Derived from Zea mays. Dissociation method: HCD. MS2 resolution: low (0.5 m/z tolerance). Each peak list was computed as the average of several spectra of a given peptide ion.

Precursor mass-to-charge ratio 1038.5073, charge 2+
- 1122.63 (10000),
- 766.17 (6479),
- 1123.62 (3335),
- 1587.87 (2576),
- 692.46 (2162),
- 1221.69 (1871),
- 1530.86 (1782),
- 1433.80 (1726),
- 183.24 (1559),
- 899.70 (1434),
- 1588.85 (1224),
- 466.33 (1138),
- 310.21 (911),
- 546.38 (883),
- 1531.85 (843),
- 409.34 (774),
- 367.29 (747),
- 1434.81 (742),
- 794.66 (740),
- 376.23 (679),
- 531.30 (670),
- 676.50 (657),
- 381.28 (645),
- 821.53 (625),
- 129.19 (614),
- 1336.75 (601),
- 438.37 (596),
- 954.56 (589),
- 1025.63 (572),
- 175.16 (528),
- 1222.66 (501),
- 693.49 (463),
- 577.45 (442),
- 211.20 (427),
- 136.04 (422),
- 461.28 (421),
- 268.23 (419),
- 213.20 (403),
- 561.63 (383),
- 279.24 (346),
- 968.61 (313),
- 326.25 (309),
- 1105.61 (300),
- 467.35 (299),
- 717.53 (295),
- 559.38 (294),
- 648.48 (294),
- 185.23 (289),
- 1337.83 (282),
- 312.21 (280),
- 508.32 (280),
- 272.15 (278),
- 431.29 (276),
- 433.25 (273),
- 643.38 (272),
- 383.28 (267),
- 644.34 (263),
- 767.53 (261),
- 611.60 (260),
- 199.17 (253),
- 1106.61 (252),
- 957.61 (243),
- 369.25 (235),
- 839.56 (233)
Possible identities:
  YDPIGPPDVPGFEPSSFVR, 99%
Formula: C97H138N22O29
Monoisotopic mass: 2075.0000 Da
Stretches of unproven order: Y1-D2, P14-S15, S16-V18
Fragment annotation:
y1: 175.16
b2: 279.24
b3: 376.23
a4: 461.28
y4: 508.32
b5: 546.38
y5-18: 577.45
y11(2+): 611.60
b6: 643.38
y6: 692.46
y6 isotope: 693.49
y13(2+): 717.53
y14(2+): 766.17
y15(2+): 794.66
y7: 821.53
y17(2+): 899.70
b9: 954.56
y8: 968.61
y9: 1025.63
y10-17: 1105.61
y10-17 isotope: 1106.61
y10: 1122.63
y10 isotope: 1123.62
y11: 1221.69
y11 isotope: 1222.66
y12: 1336.75
y12 isotope: 1337.83
y13: 1433.80
y13 isotope: 1434.81
y14: 1530.86
y14 isotope: 1531.85
y15: 1587.87
y15 isotope: 1588.85